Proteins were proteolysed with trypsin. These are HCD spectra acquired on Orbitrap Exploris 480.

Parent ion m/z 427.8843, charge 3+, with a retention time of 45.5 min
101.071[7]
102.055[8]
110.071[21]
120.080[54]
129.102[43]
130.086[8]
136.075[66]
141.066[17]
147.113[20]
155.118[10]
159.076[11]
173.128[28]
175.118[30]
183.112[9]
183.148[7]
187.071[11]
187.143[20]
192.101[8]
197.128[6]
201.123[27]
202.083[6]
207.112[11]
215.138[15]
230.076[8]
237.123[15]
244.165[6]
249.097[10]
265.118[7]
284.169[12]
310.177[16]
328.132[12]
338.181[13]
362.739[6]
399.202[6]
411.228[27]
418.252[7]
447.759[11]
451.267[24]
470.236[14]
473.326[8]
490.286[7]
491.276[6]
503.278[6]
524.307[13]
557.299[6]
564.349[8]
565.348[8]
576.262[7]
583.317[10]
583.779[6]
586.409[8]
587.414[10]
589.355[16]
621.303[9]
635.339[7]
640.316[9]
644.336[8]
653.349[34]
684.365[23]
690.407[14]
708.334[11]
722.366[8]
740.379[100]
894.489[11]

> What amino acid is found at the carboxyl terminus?
K, lysine.

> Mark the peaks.
147.113 (y1); 284.169 (y2); 399.202 (y3); 470.236 (y4); 583.317 (y5); 684.365 (y6); 894.489 (y8); 447.759 (y8^2); 491.276 (y9^2); 187.071 (b2); 129.102 (y1-H2O); 130.086 (y1-NH3); 159.076 (a2); 110.071 (H immonium)

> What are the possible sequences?
ADNSPLTIADHK
Est. probability: 0.99